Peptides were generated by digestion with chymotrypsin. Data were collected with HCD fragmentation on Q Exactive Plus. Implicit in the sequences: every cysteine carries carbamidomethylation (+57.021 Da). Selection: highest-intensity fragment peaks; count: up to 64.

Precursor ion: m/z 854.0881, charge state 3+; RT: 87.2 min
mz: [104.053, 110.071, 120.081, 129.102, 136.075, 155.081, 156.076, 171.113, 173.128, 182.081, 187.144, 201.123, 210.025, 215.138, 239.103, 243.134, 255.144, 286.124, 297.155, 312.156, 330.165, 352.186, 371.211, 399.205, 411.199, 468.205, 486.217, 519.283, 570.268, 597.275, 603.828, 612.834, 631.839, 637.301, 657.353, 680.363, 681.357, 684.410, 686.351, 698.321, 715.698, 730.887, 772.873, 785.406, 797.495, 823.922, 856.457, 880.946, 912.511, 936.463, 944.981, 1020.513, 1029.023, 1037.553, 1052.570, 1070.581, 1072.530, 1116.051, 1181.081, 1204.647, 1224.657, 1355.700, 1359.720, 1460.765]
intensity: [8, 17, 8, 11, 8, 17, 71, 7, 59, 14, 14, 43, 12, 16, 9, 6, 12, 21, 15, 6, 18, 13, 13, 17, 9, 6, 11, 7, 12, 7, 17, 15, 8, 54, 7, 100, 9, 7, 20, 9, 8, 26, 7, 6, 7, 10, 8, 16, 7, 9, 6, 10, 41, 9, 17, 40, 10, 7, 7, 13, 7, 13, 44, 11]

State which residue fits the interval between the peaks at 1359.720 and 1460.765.
Delta = 101.045; match: threonine (T) (residue mass 101.048).

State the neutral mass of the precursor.
2559.242 Da [(m/z − 1.00728) × 3].

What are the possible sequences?
#1 SLESSPAQNWTPPQPRTLPSMVH (99%)

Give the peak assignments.
680.363	y12^2
156.076	y1
173.128	a2
1359.720	y12
201.123	b2
1029.023	y18^2
730.887	y13^2
330.165	b3
110.071	immonium H
215.138	int TL
880.946	y15^2
297.155	int PAQ
187.144	int TL-CO
570.268	y5
255.144	y2
1460.765	y13
486.217	b5-H2O
1072.530	y19^2
823.922	y14^2
1037.553	y9
698.321	int PAQNWT
411.199	int PAQN
936.463	y16-NH3^2
104.053	immonium M
631.839	y11^2
1116.051	y20^2
519.283	y9^2
597.275	int PAQNW
243.134	int LE
944.981	y16^2
312.156	b3-H2O

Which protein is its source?
ADP-ribosylation factor GTPase-activating protein 1 (ARFGAP1, Q8N6T3), residues 125 to 147.

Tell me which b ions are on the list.
b2 and b3.

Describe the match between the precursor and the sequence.
By calculation the m/z is 854.0919, which means an error of -4.5 ppm.

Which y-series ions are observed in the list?
y1, y2, y5, y9, y11, y12, y13, y14, y15, y16, y18, y19 and y20.